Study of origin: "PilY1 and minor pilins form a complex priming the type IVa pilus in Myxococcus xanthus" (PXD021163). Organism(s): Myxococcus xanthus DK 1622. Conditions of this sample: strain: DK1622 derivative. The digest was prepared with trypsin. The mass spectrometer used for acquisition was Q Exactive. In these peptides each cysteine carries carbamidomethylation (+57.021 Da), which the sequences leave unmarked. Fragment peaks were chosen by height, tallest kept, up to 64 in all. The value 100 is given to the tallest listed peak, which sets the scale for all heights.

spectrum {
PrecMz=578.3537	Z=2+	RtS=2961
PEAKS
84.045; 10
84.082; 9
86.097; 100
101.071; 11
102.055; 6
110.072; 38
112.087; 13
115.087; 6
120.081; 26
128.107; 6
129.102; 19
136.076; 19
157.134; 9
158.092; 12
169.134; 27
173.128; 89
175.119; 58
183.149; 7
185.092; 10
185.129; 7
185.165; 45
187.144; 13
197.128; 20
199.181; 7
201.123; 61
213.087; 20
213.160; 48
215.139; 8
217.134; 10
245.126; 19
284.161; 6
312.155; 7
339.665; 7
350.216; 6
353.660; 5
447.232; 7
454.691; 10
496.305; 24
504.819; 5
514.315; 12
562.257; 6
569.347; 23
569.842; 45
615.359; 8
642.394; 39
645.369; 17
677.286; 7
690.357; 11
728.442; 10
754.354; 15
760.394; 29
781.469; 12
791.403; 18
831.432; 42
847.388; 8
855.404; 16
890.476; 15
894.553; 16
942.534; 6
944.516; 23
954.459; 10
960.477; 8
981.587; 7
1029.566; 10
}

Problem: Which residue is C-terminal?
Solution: The residue is arginine (R).

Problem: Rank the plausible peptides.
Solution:
- FPLRPVALSR - secure, 99%

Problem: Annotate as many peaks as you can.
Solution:
* 86.097 = immonium L/I
* 175.119 = y1+
* 569.842 = prec-NH3++
* 642.394 = y6+
* 120.081 = immonium F
* 496.305 = b4-H2O+
* 569.347 = prec-H2O++
* 245.126 = b2+
* 894.553 = b8+
* 112.087 = immonium R-NH3
* 514.315 = b4+
* 781.469 = b7+
* 158.092 = y1-NH3+
* 217.134 = a2+
* 981.587 = b9+
* 504.819 = y9++

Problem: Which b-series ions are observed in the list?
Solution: b2, b4, b7, b8 and b9.

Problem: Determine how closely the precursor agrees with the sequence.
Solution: m/z calculated: 578.3535. Resulting error: +0.4 ppm.

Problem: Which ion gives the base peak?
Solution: That peak, m/z 86.097, is immonium L/I: the immonium ion of leucine or isoleucine.